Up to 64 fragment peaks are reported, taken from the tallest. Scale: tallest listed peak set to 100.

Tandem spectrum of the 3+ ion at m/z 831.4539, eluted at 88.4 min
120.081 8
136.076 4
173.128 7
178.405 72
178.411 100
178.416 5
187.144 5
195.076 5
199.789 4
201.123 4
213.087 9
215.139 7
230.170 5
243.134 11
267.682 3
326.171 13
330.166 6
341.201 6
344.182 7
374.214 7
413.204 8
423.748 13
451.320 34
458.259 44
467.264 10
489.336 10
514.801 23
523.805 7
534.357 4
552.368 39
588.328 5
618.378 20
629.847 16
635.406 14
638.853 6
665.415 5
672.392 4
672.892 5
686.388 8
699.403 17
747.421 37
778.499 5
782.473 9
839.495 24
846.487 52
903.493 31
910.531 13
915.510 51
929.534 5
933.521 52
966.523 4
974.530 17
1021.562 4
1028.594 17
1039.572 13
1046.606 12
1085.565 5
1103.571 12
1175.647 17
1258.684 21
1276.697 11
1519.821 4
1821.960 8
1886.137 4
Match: [+304.2071]-ALEEVSIETIEAGFM[+15.9949]TK[+304.2071] (confidence 99%)
Elemental formula: C98[13C]14H184N20[15N]4O36S
Protein match: Isocitrate dehydrogenase [NADP] cytoplasmic (IDH1, O75874)
Residues: 358-374
Protein's organism: Homo sapiens
Annotation: 451.32 y1, 552.37 y2, 699.40 y3, 903.49 y5, 974.53 y6, 1103.57 y7, 489.34 b2, 618.38 b3, 747.42 b4, 846.49 b5, 933.52 b6, 1046.61 b7, 1175.65 b8, 1276.70 b9, 534.36 y2-18, 267.68 y2-18(2+), 635.41 y3-64, 341.20 y3-18(2+), 782.47 y4-64, 839.50 y5-64, 910.53 y6-64, 1039.57 y7-64, 1085.57 y7-18, 915.51 b6-18, 1028.59 b7-18, 1258.68 b9-18, 173.13 SI-28 internal, 187.14 TI-28 internal, 201.12 SI internal, 215.14 TI internal, 243.13 LE internal, 326.17 IET-18 internal, 330.17 SIE internal, 344.18 IET internal, 120.08 Imm-F

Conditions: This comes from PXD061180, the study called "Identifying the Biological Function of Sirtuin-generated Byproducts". The sample was sourced from Homo sapiens. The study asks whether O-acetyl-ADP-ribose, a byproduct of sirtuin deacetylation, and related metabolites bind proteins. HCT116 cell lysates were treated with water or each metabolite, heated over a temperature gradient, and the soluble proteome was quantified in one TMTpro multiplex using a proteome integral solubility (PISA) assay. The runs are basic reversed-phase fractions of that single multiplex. Recorded for this sample: strain: HCT116; material: cell lysate; extract: soluble fraction after 48-58 °C heat gradient; multiplexed treatments: water control, O-acetyl-ADP-ribose, ADP-ribose, nicotinamide, NAD, AMP (1 mM each). The proteins were cleaved with trypsin. How were the spectra acquired? On Orbitrap Fusion Lumos, using HCD.